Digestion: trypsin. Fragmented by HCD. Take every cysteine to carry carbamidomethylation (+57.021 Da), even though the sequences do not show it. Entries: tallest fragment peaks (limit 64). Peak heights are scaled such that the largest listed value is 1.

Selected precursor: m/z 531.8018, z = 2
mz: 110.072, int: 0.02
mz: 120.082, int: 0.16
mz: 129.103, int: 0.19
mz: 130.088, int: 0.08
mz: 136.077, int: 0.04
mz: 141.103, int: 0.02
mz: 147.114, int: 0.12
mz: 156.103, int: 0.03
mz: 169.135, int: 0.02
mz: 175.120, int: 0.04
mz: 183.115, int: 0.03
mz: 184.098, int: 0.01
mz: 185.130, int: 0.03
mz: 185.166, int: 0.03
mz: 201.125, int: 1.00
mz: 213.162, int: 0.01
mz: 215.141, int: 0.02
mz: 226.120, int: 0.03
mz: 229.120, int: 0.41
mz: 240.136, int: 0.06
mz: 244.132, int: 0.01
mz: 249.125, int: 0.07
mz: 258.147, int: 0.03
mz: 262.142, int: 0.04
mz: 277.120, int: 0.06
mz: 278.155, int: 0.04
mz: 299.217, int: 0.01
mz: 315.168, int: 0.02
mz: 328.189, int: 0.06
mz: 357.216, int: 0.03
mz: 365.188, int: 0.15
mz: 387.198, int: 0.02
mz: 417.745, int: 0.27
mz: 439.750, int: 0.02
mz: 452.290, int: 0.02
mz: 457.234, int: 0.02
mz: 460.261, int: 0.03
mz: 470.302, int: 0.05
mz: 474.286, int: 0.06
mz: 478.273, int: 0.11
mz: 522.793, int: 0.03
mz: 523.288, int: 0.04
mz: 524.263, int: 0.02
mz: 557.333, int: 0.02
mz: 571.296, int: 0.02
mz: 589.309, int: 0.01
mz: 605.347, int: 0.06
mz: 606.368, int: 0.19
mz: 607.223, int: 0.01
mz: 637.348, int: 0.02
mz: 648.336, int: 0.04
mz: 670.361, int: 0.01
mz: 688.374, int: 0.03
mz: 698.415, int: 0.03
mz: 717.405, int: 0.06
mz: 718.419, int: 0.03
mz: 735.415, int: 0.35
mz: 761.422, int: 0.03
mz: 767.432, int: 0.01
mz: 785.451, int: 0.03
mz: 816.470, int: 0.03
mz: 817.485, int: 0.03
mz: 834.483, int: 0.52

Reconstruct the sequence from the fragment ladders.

The 2+ precursor ion, m/z 531.8018, has neutral mass 1061.589 Da.

In the y series, reading runs from the C-terminus and begins at water plus a proton (19.018):
y1 147.114: +128.096 = K
y2 278.155: +131.041 = M
y3 365.188: +87.033 = S
y4 478.273: +113.085 = L/I
y5 606.368: +128.095 = K
y6 735.415: +129.047 = E
y7 834.483: +99.068 = V
Subtracting the last y ion from MH+: 228.11 = tentatively D + L/I, or E + V, order unknown

b series, N-terminal residue first, counted from a proton (1.007):
b2 229.120: +228.113 = tentatively D + L/I, or E + V, or M + P, order unknown
b3 328.189: +99.069 = V
b4 457.234: +129.045 = E
b6 698.415: +241.181 = tentatively K + L/I, order unknown
b7 785.451: +87.036 = S
From the end of the b ladder to the whole peptide (MH+, less water): 259.13 = tentatively K + M, order unknown

Sequence with mass gaps: [228.113]VEKLSMK. Read L as L or I.

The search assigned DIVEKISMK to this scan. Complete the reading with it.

- DI: calculated 228.111, observed 228.113
Whole peptide: calculated 1061.579 Da, measured 1061.589.

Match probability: 99%
Ions assigned: y1-18 (129.103), y1-17 (130.088), y1 (147.114), int IV-28 (185.166), a2 (201.125), int IV (213.162), b2 (229.120), int EK-18 (240.136), int EK (258.147), y2 (278.155), b3 (328.189), int VEK (357.216), y3 (365.188), y7^2 (417.745), b4 (457.234), y4-18 (460.261), int IVEK (470.302), y8^2 (474.286), y4 (478.273), precursor-18^2 (522.793), precursor-17^2 (523.288), y5 (606.368), b6 (698.415), y6-18 (717.405), y6 (735.415), b7-18 (767.432), b7 (785.451), y7-18 (816.470), y7 (834.483)